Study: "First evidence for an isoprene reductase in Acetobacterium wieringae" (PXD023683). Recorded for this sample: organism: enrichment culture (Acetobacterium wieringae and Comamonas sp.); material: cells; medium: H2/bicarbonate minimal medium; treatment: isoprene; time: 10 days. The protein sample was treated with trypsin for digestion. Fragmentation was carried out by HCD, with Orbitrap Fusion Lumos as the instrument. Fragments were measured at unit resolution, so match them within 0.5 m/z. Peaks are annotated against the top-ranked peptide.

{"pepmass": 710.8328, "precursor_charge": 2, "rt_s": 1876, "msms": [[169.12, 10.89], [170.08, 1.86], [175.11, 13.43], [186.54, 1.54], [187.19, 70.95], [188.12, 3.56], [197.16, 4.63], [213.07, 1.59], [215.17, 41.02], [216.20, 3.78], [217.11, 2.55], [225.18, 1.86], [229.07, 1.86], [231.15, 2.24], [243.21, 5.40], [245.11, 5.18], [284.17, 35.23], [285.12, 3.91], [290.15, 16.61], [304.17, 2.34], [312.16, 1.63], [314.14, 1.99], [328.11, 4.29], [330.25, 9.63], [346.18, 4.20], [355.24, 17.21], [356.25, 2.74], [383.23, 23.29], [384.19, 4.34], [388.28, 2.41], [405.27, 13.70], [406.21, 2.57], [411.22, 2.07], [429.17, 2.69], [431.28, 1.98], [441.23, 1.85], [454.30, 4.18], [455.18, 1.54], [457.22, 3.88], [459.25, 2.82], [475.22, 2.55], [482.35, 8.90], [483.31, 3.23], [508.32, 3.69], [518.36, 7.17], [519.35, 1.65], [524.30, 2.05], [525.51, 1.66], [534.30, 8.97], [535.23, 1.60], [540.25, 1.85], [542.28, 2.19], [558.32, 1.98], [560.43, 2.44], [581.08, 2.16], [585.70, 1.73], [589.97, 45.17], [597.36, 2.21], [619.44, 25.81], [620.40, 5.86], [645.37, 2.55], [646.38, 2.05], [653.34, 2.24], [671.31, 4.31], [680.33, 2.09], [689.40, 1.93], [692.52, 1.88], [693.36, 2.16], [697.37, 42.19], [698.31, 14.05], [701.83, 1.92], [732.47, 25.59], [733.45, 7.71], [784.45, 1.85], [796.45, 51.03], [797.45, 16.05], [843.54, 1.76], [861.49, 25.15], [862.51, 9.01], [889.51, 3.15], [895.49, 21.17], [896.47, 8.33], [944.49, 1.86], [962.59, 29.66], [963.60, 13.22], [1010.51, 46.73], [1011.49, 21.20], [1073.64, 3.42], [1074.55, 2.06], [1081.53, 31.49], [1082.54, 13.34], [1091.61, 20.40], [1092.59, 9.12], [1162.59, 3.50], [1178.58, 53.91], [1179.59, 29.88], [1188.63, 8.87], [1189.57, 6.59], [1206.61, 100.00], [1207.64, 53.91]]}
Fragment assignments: y1 +R = 175.11; y2 +D = 290.15; y3 +D = 405.27; y4 +E = 534.30; y5 +Y = 697.37; y6 +V = 796.45; y7 +V = 895.49; y8 +D = 1010.51; y9 +A = 1081.53; y10 +P = 1178.58; y10²⁺ = 589.97; b2 +EI = 243.21; b4 +PA = 411.22; y3-NH3 = 388.28; y5-NH3 = 680.33; b5-H2O = 508.32; a2 = 215.17; a4 = 383.23; a6 = 597.36; y3 isotope = 406.21; y4 isotope = 535.23; y5 isotope = 698.31; y6 isotope = 797.45; y7 isotope = 896.47; y8 isotope = 1011.49; y9 isotope = 1082.54; y10 isotope = 1179.59
Ranking:
  EIPADVVYEDDR (99%)
Mods: none | Calculated mass: 1419.6518 Da | Mass error: -0.5 ppm | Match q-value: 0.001 | Measured neutral mass: 1419.651 Da